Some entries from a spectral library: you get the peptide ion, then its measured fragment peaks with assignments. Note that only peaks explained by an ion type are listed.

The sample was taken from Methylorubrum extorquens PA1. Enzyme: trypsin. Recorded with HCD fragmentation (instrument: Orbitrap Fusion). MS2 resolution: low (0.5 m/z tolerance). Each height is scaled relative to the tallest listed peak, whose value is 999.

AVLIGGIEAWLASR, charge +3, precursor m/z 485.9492
143.08 524 a2
159.13 632 imm W
171.16 384 b2
175.19 160 y1
199.14 402 b4^2+
262.20 254 y2
284.12 265 b3
333.14 999 y3
397.35 281 b4
413.01 195 b9^2+
446.19 873 y4
447.28 148 y4 13C
632.38 306 y5
703.45 298 y6
704.43 169 y6 13C
1059.67 146 y10
Probability: 99%